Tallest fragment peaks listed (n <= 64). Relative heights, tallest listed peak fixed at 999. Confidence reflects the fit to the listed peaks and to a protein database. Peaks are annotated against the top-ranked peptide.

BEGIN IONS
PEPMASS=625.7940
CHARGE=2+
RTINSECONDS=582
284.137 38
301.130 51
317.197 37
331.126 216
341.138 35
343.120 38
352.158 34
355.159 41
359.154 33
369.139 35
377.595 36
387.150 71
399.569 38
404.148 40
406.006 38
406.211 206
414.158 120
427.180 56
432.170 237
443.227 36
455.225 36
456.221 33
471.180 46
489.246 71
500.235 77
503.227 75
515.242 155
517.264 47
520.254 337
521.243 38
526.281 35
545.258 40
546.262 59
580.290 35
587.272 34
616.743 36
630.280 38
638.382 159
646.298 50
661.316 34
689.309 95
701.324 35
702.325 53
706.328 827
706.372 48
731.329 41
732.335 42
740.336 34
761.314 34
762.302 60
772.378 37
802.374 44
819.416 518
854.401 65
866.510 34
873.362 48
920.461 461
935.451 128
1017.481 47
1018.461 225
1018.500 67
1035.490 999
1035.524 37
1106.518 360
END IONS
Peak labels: 301.13 is internal WN; 331.13 is b3; 406.21 is y3; 414.16 is b4-H2O; 432.17 is b4; 503.23 is y4-NH3; 517.26 is a5; 520.25 is y4; 545.26 is b5; 689.31 is y5-NH3; 706.33 is y5; 731.33 is b6; 819.42 is y6; 920.46 is y7; 1017.48 is y8-H2O; 1018.46 is y8-NH3; 1035.49 is y8; 1106.52 is y9
Ranking: {"[Carbamidomethyl]-SADTLWNMQK": "85%"}
Modified residues: carbamidomethylation on the N-terminus
Monoisotopic mass: 1249.5761 Da
Backbone bonds with an ion: 7 of 9
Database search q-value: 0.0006
Protein match: L-lactate dehydrogenase C chain (Ldhc, P00342)
Protein positions: 319-328
Observed mass: 1249.573 Da
Residues the ladder does not order: M8-K10

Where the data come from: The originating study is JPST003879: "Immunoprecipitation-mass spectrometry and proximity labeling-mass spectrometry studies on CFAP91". The biological source of the sample is Mus musculus. Sample details: method: nanoLC-MS/MS, timsTOF Pro. Cleavage enzyme: trypsin.